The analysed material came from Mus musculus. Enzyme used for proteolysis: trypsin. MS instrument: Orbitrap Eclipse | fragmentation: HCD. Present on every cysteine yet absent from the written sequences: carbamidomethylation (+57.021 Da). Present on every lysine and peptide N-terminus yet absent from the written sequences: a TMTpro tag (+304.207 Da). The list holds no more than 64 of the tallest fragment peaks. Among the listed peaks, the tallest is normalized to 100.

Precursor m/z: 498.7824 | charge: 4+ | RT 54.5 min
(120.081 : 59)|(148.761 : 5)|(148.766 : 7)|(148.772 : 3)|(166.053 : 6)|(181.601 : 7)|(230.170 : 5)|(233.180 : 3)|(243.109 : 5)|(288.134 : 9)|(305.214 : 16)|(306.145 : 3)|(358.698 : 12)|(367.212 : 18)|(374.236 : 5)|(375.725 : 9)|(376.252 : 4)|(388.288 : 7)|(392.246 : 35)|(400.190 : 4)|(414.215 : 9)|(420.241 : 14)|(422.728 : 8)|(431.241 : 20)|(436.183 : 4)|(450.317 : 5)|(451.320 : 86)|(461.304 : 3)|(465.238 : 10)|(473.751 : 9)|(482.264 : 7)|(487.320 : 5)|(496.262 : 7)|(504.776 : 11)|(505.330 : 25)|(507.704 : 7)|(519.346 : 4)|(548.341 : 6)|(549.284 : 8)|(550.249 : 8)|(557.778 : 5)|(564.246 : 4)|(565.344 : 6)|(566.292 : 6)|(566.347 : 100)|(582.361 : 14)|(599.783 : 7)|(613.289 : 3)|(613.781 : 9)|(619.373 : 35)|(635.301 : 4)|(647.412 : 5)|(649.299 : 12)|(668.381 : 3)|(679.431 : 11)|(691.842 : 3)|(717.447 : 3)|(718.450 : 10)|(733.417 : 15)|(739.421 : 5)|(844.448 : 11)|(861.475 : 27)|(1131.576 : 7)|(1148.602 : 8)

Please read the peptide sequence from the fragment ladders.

For precursor m/z 498.7824 and charge 4+: neutral mass 1991.100 Da.

Reading from the C-terminal end, the y series starts at water plus a proton (19.018):
y1 451.320: +432.302 = K(+304.21)
y2 566.347: +115.027 = D
y3 679.431: +113.084 = L/I
Delta mass, final y ion to intact peptide (MH+): 1312.68 = residues left unassigned

b series read N-terminus first; origin at a proton (1.007):
b1 392.246: +391.239 = S with the terminal +304.21
b2 505.330: +113.084 = L/I
b3 619.373: +114.043 = N
b4 733.417: +114.044 = N
b5 861.475: +128.058 = Q

Between the cleavages of b 861.475 and y 679.431, by the precursor mass: 452.21 = residues left unassigned

The steps fix SLNNQ[452.21]LDK, where a mass stands for residues that they leave open. Mass does not tell L from I, so L stands for either.

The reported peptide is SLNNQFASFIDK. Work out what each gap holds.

452.21: FASF, 452.206 by calculation
Total: 1991.097 Da calculated, 1991.100 Da from the precursor.

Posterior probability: 99%
Ions assigned: 120.081 (imm F); 243.109 (NQ internal); 288.134 (FAS-18 internal); 305.214 (whole tag); 306.145 (FAS internal); 392.246 (b(1)); 451.320 (y(1)); 487.320 (b(2)-18); 505.330 (b(2)); 548.341 (y(2)-18); 566.347 (y(2)); 619.373 (b(3)); 679.431 (y(3)); 733.417 (b(4)); 844.448 (b(5)-17); 861.475 (b(5)); 1148.602 (b(8)-18)